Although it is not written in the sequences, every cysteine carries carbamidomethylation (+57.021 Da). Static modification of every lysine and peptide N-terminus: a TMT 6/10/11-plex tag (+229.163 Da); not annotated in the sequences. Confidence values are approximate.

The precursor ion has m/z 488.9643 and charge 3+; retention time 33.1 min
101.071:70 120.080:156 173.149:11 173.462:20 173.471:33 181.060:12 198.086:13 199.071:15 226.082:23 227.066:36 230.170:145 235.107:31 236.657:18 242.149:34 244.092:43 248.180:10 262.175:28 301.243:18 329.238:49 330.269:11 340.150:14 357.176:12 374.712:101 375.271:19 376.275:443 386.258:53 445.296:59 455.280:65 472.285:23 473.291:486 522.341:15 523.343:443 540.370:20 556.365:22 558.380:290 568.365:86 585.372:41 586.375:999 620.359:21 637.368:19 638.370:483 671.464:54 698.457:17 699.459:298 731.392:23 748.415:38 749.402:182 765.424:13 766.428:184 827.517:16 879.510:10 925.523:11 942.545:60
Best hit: VGSLLQDFK [near certain, 99%]
Modified residues: only the fixed ones
Formula: C62[13C]8H115N13[15N]2O18
Calculated mass: 1463.8754 Da
Share of listed intensity explained: 91%
Backbone bonds with an ion: 8 of 8
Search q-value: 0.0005
Stretches of unproven order: none
Assignments: 101.071 (immonium Q) | 120.080 (immonium F) | 230.170 (intact tag) | 242.149 (LQ internal) | 244.092 (QD internal) | 262.175 (y2++) | 301.243 (a1) | 329.238 (b1) | 357.176 (LQD internal) | 374.712 (y4-H2O++) | 376.275 (y1) | 386.258 (b2) | 445.296 (a3) | 455.280 (b3-H2O) | 473.291 (b3) | 523.343 (y2) | 558.380 (a4) | 568.365 (b4-H2O) | 586.375 (b4) | 620.359 (y3-H2O) | 638.370 (y3) | 671.464 (a5) | 699.459 (b5) | 748.415 (y4-H2O) | 749.402 (y4-NH3) | 766.428 (y4) | 827.517 (b6) | 879.510 (y5) | 925.523 (b7-NH3) | 942.545 (b7)

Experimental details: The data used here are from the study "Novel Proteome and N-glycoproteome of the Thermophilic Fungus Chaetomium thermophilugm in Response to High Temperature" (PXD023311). The sample analysed here came from Thermochaetoides thermophila. Conditions of this sample: strain: CGMCC 3.17990; material: mycelium; medium: CCM medium; time: 3 days growth; temperature: 30, 50 and 55 °C mixed in one TMT set; fraction: 18. Proteolysis: trypsin. Spectra were acquired by HCD fragmentation; the instrument was Q Exactive Plus.